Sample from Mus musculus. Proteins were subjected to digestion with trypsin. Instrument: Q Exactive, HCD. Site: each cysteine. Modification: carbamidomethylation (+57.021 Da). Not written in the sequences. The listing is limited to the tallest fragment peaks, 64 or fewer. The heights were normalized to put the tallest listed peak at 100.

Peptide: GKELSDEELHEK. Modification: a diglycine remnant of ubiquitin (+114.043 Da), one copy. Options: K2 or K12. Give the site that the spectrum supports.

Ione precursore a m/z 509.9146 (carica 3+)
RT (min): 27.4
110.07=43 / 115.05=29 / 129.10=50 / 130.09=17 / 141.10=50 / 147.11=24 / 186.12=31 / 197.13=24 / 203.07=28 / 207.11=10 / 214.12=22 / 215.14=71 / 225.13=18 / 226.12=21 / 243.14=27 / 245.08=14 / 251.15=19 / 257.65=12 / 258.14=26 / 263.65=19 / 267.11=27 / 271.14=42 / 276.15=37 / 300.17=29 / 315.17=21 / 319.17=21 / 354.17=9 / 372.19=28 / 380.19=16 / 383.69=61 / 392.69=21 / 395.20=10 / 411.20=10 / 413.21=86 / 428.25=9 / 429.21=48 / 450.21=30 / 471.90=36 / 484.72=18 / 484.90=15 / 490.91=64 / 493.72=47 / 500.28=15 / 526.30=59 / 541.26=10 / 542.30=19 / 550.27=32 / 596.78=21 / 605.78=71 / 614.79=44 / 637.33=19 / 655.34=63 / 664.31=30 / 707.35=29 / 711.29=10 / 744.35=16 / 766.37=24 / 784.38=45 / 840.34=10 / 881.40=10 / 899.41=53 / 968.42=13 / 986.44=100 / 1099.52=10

With the modification on K2 there is a fit to y3 at 413.21, y5 at 655.34 and y8 at 986.44; with it on K12 there is not. The modification is located at K2, i.e. GK[+114.0429]ELSDEELHEK.

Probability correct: 99%
Explained peaks: immonium H at 110.07, y1-H2O at 129.10, y1-NH3 at 130.09, y1 at 147.11, SD internal at 203.07, y3++ at 207.11, DE internal at 245.08, LH internal at 251.15, y2-H2O at 258.14, y4++ at 263.65, HE internal at 267.11, y2 at 276.15, b2 at 300.17, b5++ at 315.17, y5-H2O++ at 319.17, K[+114.0429]E-H2O internal at 354.17, K[+114.0429]E internal at 372.19, ELH internal at 380.19, y6-H2O++ at 383.69, y6++ at 392.69, y3-H2O at 395.20, b3-H2O at 411.20, y3 at 413.21, b3 at 429.21, y7++ at 450.21, y8-H2O++ at 484.72, y11+++ at 490.91, y8++ at 493.72, y4 at 526.30, y9-H2O++ at 541.26, b4 at 542.30, y9++ at 550.27, y10-H2O++ at 605.78, y10++ at 614.79, y5-H2O at 637.33, y5 at 655.34, b6 at 744.35, y6-H2O at 766.37, y6 at 784.38, y7-H2O at 881.40, y7 at 899.41, y8-H2O at 968.42, y8 at 986.44, y9 at 1099.52